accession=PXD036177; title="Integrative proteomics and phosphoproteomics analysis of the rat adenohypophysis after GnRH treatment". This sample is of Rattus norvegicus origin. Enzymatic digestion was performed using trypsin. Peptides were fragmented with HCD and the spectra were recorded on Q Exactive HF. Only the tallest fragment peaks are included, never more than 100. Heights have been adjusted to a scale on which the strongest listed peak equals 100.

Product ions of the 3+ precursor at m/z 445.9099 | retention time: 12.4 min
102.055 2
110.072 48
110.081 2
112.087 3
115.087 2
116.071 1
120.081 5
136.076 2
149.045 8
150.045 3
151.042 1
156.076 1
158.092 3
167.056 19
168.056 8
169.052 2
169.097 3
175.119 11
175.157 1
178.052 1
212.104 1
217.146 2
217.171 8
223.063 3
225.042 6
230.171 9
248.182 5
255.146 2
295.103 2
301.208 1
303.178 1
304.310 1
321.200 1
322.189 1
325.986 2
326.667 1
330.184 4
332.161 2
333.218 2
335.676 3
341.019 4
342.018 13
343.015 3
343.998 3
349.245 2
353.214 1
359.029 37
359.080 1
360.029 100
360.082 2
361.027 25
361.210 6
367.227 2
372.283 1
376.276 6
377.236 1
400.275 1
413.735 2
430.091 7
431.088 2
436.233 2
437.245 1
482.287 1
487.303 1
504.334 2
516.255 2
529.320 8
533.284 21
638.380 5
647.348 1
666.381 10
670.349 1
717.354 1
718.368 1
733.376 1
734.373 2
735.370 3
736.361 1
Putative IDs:
1. [TMT6plex]-GIEHHPNFR, probability 0.99
PTMs: a TMT 6/10/11-plex tag on the N-terminus
Monoisotopic mass: 1334.7047 Da
Error: +2.4 ppm
Matched intensity: 29%
Cleavages seen: 7 of 8
Organism: Rattus norvegicus
Order not shown by the fragments: G1-I2
Peak labels: [(102.055, "immonium E"), (110.072, "immonium H"), (112.087, "immonium R-NH3"), (120.081, "immonium F"), (158.092, "y1-NH3"), (175.119, "y1"), (230.171, "whole tag"), (322.189, "y2"), (335.676, "y5²⁺"), (372.283, "a2"), (400.275, "b2"), (436.233, "y3"), (516.255, "y4-NH3"), (529.320, "b3"), (533.284, "y4"), (638.380, "a4"), (666.381, "b4"), (670.349, "y5")]